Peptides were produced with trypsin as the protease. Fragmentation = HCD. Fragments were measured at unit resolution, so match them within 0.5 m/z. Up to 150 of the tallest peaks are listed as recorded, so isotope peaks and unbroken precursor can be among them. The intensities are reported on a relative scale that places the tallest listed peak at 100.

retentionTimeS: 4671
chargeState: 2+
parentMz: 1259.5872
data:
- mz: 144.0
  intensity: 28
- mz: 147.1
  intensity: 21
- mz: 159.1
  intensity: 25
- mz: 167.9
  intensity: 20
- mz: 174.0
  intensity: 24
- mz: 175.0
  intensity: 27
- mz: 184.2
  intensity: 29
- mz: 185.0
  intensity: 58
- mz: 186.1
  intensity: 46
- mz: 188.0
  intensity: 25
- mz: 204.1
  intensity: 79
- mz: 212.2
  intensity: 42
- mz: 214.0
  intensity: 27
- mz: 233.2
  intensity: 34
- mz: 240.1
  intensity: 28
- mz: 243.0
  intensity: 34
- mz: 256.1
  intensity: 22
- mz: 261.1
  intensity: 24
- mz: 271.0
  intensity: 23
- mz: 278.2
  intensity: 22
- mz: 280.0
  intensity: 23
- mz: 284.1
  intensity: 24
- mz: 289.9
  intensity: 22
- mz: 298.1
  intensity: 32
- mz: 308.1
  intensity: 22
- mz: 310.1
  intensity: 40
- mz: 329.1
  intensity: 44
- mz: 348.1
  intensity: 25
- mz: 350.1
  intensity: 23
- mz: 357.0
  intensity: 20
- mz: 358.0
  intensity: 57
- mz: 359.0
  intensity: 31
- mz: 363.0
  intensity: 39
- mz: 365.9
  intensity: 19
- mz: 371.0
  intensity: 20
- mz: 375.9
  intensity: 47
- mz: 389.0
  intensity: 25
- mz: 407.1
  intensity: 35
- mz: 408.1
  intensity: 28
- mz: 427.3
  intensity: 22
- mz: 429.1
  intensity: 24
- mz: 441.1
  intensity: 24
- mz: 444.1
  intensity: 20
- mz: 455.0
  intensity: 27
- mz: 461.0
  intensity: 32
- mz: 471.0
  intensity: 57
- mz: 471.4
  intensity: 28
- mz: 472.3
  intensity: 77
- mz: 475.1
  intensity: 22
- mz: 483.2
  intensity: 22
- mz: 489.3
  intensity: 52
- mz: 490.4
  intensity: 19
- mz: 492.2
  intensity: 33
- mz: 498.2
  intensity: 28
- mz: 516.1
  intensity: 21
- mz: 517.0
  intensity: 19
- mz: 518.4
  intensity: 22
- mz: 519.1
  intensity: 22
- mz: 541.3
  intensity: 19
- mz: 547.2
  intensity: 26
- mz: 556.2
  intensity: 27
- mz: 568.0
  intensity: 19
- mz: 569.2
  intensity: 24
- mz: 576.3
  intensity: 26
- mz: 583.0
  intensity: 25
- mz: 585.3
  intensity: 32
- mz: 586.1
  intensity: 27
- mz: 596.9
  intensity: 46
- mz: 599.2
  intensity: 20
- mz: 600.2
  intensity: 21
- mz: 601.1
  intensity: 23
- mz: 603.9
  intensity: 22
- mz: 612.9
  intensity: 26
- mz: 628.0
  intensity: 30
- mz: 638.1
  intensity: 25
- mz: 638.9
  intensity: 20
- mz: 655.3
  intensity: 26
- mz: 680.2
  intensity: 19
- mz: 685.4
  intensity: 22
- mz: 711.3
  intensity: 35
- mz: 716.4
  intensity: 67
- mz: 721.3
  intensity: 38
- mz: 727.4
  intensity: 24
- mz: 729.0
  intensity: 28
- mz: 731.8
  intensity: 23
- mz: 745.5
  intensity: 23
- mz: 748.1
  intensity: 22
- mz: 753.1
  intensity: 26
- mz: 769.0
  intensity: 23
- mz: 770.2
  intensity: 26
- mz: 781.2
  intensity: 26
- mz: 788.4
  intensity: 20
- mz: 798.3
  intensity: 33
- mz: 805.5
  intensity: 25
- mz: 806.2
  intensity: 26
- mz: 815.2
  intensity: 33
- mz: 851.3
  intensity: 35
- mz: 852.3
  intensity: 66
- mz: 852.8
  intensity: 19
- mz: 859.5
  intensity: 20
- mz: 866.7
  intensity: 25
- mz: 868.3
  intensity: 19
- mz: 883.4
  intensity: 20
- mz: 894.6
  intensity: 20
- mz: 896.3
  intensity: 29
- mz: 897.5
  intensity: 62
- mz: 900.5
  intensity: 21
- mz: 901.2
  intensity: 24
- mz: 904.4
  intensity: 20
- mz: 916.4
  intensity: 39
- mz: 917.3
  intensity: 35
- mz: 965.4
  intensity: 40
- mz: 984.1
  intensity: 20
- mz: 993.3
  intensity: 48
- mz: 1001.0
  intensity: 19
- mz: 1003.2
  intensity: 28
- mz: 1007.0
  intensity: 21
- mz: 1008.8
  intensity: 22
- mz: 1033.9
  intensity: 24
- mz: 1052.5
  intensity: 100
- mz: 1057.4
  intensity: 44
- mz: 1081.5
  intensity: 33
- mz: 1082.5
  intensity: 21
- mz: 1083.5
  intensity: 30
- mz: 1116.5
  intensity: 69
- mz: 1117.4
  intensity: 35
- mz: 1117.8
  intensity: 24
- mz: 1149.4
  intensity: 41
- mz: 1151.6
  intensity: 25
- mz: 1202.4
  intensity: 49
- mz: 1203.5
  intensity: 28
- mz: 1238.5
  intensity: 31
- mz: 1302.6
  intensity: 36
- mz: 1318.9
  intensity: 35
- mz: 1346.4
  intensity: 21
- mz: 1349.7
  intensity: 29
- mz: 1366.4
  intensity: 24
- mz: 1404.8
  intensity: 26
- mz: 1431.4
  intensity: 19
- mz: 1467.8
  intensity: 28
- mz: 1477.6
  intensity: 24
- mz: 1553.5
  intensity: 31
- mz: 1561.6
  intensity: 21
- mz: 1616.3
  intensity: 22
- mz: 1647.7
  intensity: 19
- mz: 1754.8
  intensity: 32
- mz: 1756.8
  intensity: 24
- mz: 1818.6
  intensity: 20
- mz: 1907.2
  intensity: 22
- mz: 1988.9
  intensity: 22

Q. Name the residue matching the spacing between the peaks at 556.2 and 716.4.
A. They sit 160.2 apart, and that matches cysteine (C) with carbamidomethylation (residue mass 160.0).

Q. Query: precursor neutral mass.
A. Evaluating 2 × (m/z − 1.00728) gives 2517.160 Da.

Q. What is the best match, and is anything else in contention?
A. [+42.0106]-MDSLPNPYQQSVSLTVC[+57.0215]YM[+15.9949]VK (confidence 0.99)

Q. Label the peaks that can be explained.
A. y9 at 1116.5, y5 at 716.4, b4 at 489.3, y7 at 916.4, y11 at 1302.6, y9 isotope at 1117.4, y4 at 556.2, a3 at 348.1, b1 at 174.0, a2 at 261.1, b2-H2O at 271.0, y1 at 147.1, b4 isotope at 490.4

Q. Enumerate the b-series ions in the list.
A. b1 and b4.